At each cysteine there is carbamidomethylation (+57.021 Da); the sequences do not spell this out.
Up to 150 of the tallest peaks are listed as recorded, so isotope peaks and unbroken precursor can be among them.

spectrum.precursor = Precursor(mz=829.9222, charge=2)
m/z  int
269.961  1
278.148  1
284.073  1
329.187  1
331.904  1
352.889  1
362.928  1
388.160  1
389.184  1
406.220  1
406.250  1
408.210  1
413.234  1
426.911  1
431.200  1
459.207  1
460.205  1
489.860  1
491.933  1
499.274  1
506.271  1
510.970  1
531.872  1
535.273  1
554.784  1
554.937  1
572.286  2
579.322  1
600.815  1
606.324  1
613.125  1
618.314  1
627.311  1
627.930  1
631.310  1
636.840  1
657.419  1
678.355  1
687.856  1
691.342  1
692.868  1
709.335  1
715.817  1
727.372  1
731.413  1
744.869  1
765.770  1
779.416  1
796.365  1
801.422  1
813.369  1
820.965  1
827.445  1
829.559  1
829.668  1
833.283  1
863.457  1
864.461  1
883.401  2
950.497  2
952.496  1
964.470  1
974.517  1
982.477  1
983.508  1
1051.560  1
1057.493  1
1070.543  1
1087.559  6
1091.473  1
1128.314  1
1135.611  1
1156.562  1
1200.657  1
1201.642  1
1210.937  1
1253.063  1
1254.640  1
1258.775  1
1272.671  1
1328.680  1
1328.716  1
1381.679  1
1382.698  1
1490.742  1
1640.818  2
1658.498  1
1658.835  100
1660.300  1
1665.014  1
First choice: GLCGAIHSSVAK[Lactyl]QMK, tentative
Ions assigned: y2 at 278.148, b4 at 388.160, y3-NH3 at 389.184, y3 at 406.220, b5 at 459.207, y9-H2O^2 at 535.273, b6 at 572.286, y10^2 at 600.815, y4 at 606.324, b12-H2O^2 at 618.314, b12^2 at 627.311, b13^2 at 691.342, b7 at 709.335, y13^2 at 744.869, b8 at 796.365, y14^2 at 801.422, y7 at 863.457, y7 isotope at 864.461, b9 at 883.401, y8 at 950.497, b10-H2O at 964.470, b10 at 982.477, y9-NH3 at 1070.543, y9 at 1087.559, y10 at 1200.657, y11-NH3 at 1254.640, y12 at 1328.716, b13 at 1381.679, p at 1658.835

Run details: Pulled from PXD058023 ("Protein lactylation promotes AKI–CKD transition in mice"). Organism: Mus musculus. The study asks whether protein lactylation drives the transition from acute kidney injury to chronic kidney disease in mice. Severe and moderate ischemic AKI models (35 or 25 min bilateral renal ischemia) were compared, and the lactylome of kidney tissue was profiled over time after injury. The sample: material: kidney. Protease used: trypsin. The measurements were made on timsTOF Pro. Where isotope peaks gave a fragment's charge, it was converted to its singly charged m/z.